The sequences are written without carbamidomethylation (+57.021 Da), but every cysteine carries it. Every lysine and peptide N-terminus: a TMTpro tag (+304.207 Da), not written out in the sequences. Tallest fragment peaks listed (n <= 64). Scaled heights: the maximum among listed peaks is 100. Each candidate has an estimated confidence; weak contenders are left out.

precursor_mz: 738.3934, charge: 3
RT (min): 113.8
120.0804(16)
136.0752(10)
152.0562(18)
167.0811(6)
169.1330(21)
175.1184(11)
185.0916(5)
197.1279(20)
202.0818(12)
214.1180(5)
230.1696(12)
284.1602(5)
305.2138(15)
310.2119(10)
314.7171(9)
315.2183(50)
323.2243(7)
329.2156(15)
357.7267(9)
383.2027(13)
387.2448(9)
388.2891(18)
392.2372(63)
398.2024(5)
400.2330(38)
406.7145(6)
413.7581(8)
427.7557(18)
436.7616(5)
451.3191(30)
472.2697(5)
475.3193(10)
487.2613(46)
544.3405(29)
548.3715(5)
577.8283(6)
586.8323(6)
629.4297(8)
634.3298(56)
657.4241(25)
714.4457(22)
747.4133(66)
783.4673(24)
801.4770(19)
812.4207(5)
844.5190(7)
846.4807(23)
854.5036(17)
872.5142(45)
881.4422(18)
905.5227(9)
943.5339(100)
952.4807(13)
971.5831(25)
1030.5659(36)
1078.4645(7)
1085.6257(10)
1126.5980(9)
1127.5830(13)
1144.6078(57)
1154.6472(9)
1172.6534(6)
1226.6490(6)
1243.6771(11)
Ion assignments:
| m/z | ion |
|---|---|
| 175.1184 | y1 +R |
| 400.2330 | y4 +PAG |
| 487.2613 | y5 +S |
| 634.3298 | y6 +F |
| 747.4133 | y7 +L |
| 846.4807 | y8 +V |
| 943.5339 | y9 +P |
| 472.2697 | y9++ |
| 1030.5659 | y10 +S |
| 1144.6078 | y11 +N |
| 1243.6771 | y12 +V |
| 475.3193 | b2 +GL |
| 812.4207 | b5 +S(+79.97)LG |
| 383.2027 | y4-NH3 |
| 1126.5980 | y11-H2O |
| 1127.5830 | y11-NH3 |
| 1226.6490 | y12-NH3 |
| 544.3405 | b3-H3PO4 |
| 657.4241 | b4-H3PO4 |
| 714.4457 | b5-H3PO4 |
| 801.4770 | b6-H3PO4 |
| 881.4422 | b6-H2O |
| 872.5142 | b7-H3PO4 |
| 952.4807 | b7-H2O |
| 971.5831 | b8-H3PO4 |
| 1085.6257 | b9-H3PO4 |
| 1172.6534 | b10-H3PO4 |
| 167.0811 | int(SP-H2O) |
| 169.1330 | int(PV-CO) |
| 185.0916 | int(SP) |
| 197.1279 | int(PV) |
| 202.0818 | int(NS) |
| 214.1180 | int(VN) |
| 284.1602 | int(SPV) |
| 310.2119 | int(PVL) |
| 398.2024 | int(VNSP) |
| 120.0804 | immonium F |
| 305.2138 | whole tag |
Possible sequences: {"GLS(+79.97)LGSAVNSPVLFSPAGR": "99%"}
Mods: phosphorylation on S3
Intensity explained: 68%
Bond coverage: 12 of 18
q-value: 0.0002
Taxon: Mus musculus
Order not fixed by the main ion series: G1-L2, S3-G5, S6-A7, P16-G18

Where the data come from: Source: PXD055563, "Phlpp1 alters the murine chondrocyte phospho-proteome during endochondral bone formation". The sample was prepared from Mus musculus. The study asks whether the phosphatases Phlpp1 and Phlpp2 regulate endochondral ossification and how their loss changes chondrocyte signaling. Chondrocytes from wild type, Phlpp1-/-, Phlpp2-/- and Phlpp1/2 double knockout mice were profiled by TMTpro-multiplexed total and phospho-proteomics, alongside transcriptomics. The sample: material: chondrocytes; extract: phosphopeptide enriched (Fe-NTA); fraction: 08. Proteolysis: trypsin. The instrument was Orbitrap Fusion Lumos.